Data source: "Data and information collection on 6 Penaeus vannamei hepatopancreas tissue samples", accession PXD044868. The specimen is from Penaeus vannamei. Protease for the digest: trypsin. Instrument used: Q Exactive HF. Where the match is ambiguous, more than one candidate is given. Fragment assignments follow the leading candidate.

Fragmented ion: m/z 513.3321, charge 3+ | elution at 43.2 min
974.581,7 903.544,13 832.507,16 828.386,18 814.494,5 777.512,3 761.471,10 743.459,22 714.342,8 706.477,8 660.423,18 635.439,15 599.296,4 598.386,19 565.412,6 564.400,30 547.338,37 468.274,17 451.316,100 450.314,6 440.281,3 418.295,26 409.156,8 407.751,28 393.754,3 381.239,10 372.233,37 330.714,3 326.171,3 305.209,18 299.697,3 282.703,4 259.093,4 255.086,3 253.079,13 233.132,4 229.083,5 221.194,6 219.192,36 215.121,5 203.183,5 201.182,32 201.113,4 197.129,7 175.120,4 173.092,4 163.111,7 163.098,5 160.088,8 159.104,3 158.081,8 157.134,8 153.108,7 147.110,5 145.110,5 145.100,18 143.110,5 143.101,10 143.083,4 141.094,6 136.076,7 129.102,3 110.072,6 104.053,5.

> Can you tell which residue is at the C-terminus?
K, that is, lysine.

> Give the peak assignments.
451.316 [y1]; 564.400 [y2]; 282.703 [y2 2+]; 635.439 [y3]; 706.477 [y4]; 777.512 [y5]; 418.295 [b1]; 547.338 [b2]; 660.423 [b3]; 761.471 [b4]; 832.507 [b5]; 903.544 [b6]; 974.581 [b7]; 743.459 [b4-H2O]; 814.494 [b5-H2O]; 143.083 [AA internal]; 173.092 [TA internal]

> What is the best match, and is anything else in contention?
(+304.21)-LELTAAAIK(+304.21) 99%

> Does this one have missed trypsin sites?
No missed sites.

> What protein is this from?
Putative collagen alpha-1(V) chain isoform X2 (C7M84_023331, A0A3R7MIH1), residues 202 to 210.

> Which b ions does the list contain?
b1, b2, b3, b4, b5, b6 and b7.